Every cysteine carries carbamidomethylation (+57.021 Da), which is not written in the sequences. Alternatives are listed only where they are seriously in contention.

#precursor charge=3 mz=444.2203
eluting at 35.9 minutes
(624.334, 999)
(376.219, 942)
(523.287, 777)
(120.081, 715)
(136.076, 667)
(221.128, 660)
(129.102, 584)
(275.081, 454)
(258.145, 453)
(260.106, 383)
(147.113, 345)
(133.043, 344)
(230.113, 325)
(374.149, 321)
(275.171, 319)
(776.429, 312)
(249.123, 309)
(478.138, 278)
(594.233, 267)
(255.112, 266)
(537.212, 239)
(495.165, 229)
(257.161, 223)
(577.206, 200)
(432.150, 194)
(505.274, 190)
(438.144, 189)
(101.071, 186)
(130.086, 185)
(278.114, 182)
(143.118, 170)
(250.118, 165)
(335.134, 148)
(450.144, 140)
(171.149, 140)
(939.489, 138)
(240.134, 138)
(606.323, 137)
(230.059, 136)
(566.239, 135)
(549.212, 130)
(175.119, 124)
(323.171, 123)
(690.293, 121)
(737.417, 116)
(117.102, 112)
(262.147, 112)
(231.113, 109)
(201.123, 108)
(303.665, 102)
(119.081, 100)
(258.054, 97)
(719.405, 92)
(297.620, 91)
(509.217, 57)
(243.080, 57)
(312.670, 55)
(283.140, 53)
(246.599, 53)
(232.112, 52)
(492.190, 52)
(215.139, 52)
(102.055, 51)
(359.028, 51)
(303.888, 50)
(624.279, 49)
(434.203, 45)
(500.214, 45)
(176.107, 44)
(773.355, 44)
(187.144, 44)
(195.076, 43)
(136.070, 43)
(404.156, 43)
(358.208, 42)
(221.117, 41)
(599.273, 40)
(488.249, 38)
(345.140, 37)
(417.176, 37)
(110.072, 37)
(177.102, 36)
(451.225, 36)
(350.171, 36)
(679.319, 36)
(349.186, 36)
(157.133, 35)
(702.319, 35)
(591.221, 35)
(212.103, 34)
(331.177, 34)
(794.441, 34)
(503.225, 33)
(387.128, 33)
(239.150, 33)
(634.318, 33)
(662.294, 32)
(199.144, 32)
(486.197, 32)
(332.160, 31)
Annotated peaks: 101.071 (immonium Q); 120.081 (immonium F); 129.102 (y1-H2O); 130.086 (y1-NH3); 133.043 (immonium C(cam)); 136.076 (immonium Y); 147.113 (y1); 187.144 (internal LT-CO); 212.103 (internal TQ-H2O); 215.139 (internal LT); 221.128 (internal TF-CO); 230.113 (internal TQ); 231.113 (internal TF-H2O); 232.112 (a2); 249.123 (internal TF); 250.118 (internal NY-CO); 257.161 (y2-H2O); 258.145 (y2-NH3); 260.106 (b2); 262.147 (y4++); 275.081 (internal CN); 275.171 (y2); 278.114 (internal NY); 303.665 (y5-H2O++); 312.670 (y5++); 332.160 (internal TFT-H2O); 335.134 (internal NYG); 350.171 (internal TFT); 358.208 (y3-H2O); 374.149 (b3); 376.219 (y3); 438.144 (internal CNY); 495.165 (internal CNYG); 505.274 (y4-H2O); 509.217 (a4); 523.287 (y4); 537.212 (b4); 566.239 (a5); 577.206 (b5-NH3); 594.233 (b5); 606.323 (y5-H2O); 624.334 (y5); 690.293 (b6-NH3); 719.405 (y6-H2O); 737.417 (y6); 776.429 (y7-H2O); 794.441 (y7); 939.489 (y8-H2O)
Candidate: VCNYGLTFTQK
Confidence: firm
Formula: C59H91N15O18S
Precursor error: +0.3 ppm
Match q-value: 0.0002
Protein match: Non-selective voltage-gated ion channel VDAC3 (VDAC3, Q9Y277)
Residues: 64-74
Observed mass: 1329.639 Da

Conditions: Species sampled: Homo sapiens. Proteolysis was carried out with trypsin. These are HCD spectra acquired on Q Exactive.